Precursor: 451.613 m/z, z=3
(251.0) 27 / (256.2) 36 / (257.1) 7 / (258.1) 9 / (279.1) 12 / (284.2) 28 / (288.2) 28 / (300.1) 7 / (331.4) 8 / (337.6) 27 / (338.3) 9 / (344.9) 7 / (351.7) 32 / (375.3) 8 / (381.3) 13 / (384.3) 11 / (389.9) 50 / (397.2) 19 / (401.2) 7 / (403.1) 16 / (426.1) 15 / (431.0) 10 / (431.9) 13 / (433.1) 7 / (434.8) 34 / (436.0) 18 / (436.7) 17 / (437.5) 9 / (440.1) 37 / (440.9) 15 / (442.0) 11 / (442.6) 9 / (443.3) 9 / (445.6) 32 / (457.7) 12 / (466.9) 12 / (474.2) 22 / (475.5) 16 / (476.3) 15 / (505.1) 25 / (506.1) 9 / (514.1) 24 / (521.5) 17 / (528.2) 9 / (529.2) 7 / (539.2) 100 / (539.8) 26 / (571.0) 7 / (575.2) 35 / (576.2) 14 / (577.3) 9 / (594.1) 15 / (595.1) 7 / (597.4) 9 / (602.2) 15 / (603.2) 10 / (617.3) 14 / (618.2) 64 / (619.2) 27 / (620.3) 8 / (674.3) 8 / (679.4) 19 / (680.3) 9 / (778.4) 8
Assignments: {"y3": 403.1, "y4": 474.2, "y5": 575.2, "y6": 674.3, "y6 2+": 337.6, "b6": 679.4, "b7": 778.4, "b7 2+": 389.9, "b8 2+": 440.1, "b6-H2O 2+": 331.4, "y2 or y5 2+": 288.2, "precursor-H2O 3+": 445.6, "y5 isotope": 576.2, "b6 isotope": 680.3}
Proposed sequence: [Carbamidomethyl]-LKLPAVVTADLR [more likely than not]; LK[Carbamidomethyl]LPAVVTADLR [less likely]
The peaks do not settle the modification site.
Observed mass: 1351.817 Da

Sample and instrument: Sample conditions: material: liver. The proteins were cleaved with trypsin. Fragmentation: CID. Fragment tolerance: 0.5 m/z.